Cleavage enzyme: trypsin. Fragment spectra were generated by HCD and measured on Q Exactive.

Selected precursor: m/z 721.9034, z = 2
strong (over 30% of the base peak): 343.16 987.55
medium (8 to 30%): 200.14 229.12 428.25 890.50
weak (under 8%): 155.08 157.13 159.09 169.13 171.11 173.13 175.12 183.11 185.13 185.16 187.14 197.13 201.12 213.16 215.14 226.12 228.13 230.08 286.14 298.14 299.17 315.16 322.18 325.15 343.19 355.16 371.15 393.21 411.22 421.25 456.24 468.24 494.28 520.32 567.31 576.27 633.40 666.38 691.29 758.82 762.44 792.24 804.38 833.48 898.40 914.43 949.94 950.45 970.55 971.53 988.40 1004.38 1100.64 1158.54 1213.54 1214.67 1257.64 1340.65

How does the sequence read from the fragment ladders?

Precursor m/z 721.9034, charge 2+, neutral mass 1441.792 Da.

y ladder as read from the C-terminus, with water plus a proton (19.018) as the base:
y1 175.12: +156.10 = R
y2 322.18: +147.06 = F
y3 421.25: +99.07 = V
y4 520.32: +99.07 = V
y5 633.40: +113.08 = L/I
y6 762.44: +129.04 = E
y7 833.48: +71.04 = A
y8 890.50: +57.02 = G
y9 987.55: +97.05 = P
y10 1100.64: +113.09 = L/I
y11 1214.67: +114.03 = N
Gap between the last y ion and the whole peptide (MH+): 228.13 = tentatively D + L/I, or E + V, order unknown

b series | from N-terminus | start H+ (1.007):
b2 229.12: +228.11 = tentatively D + L/I, or E + V, or M + P, order unknown
b3 343.16: +114.04 = N
b4 456.24: +113.08 = L/I

These steps get as far as {228.11}NLPGAELVVFR, leaving the gaps open. Read L as L or I.

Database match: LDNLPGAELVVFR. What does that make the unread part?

LD weighs 228.111, for the gap of 228.11.
The peptide's calculated mass is 1441.793 Da.

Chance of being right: 0.99
Matched peaks:
mz,ion
987.55,y9
343.16,b3
229.12,b2
890.50,y8
428.25,a4
200.14,internal-NL-28
175.12,y1
201.12,a2
230.08,internal-DN
185.16,internal-LV-28
633.40,y5
315.16,a3
355.16,internal-PGAE
226.12,internal-PGA
456.24,b4
421.25,y3
494.28,y9^2
762.44,y6
228.13,internal-NL
213.16,internal-LV
468.24,internal-PGAEL
520.32,y4
833.48,y7
567.31,internal-PGAELV
325.15,b3-18
155.08,internal-PG
322.18,y2
1100.64,y10
1214.67,y11